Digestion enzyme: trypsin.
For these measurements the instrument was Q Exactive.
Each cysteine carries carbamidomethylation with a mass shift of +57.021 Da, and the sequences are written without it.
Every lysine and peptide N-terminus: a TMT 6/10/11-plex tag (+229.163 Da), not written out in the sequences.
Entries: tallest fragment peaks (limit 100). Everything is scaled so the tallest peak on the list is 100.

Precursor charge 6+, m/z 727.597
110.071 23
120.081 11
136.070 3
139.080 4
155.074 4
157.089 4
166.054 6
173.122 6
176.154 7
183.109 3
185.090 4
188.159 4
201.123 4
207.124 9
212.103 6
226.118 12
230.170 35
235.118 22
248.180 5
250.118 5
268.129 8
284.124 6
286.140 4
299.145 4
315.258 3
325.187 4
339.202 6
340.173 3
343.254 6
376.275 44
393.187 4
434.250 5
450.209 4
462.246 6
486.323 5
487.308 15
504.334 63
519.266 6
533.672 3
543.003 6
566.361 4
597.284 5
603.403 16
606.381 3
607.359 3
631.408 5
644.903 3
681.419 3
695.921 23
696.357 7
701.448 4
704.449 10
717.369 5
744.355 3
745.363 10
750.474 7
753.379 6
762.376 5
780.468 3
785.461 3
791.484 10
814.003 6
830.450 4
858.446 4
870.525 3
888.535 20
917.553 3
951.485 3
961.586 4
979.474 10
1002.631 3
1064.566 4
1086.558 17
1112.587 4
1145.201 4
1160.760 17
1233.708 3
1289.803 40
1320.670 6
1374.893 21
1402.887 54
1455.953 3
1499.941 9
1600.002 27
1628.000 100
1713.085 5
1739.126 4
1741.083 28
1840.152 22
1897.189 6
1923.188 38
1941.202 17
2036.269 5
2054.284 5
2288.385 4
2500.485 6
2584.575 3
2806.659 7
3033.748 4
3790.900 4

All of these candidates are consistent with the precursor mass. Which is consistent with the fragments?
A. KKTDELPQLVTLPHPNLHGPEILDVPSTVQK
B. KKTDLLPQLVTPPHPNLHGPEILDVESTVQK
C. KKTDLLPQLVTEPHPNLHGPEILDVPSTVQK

Final answer: A, KKTDELPQLVTLPHPNLHGPEILDVPSTVQK.

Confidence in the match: near certain
Peaks accounted for: 110.071 (immonium H), 185.090 (int(PS)), 201.123 (int(VT)), 207.124 (int(PH-28)), 212.103 (int(PN)), 226.118 (int(PQ)), 230.170 (intact tag), 235.118 (int(PH)), 268.129 (int(PST-18)), 284.124 (int(GPE)), 286.140 (int(PST)), 325.187 (int(PNL)), 339.202 (int(LPQ)), 376.275 (y_1), 462.246 (int(HPNL)), 486.323 (y_2-18), 487.308 (y_2-17), 504.334 (y_2), 519.266 (int(PNLHG)), 603.403 (y_3), 696.357 (int(PHPNLH)), 704.449 (y_4), 750.474 (b_7^2), 791.484 (y_5), 870.525 (y_6-18), 888.535 (y_6), 1160.760 (b_4), 1289.803 (b_5), 1374.893 (a_6), 1402.887 (b_6), 1499.941 (b_7), 1600.002 (a_8), 1628.000 (b_8), 1713.085 (a_9), 1741.083 (b_9), 1840.152 (b_10), 1923.188 (b_11-18), 1941.202 (b_11), 2036.269 (b_12-18), 2054.284 (b_12), 2288.385 (b_14), 2806.659 (b_19)